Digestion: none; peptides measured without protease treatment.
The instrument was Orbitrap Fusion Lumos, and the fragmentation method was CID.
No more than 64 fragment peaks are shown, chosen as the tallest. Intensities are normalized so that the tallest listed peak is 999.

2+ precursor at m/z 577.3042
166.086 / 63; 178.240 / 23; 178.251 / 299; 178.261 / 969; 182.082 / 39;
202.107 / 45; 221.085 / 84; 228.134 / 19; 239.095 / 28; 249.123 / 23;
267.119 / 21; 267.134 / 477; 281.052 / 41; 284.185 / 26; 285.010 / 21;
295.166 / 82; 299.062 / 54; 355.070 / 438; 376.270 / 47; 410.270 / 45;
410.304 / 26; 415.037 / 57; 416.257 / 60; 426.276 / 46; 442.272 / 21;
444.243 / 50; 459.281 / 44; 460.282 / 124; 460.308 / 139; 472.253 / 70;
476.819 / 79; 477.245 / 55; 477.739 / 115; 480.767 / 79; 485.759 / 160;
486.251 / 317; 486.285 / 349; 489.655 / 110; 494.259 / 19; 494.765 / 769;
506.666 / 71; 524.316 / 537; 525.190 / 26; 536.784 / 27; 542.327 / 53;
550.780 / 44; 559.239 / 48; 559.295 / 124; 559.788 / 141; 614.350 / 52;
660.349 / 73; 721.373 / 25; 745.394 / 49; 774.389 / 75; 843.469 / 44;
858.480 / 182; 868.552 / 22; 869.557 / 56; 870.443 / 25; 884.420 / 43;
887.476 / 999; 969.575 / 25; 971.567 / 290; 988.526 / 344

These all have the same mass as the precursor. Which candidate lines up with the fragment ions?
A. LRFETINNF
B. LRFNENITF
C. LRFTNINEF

Option B, LRFNENITF. Count the b and y ions that match: 4 for A, 10 for B and 4 for C.

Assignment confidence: confident, 99%
Annotated peaks:
  166.086 y1
  249.123 y2-H2O
  267.134 y2
  444.243 b7++
  485.759 b8-H2O++
  486.251 b8-NH3++
  494.259 y4
  494.765 b8++
  660.349 b5
  774.389 b6
  870.443 b7-NH3
  884.420 y7
  887.476 b7
  988.526 b8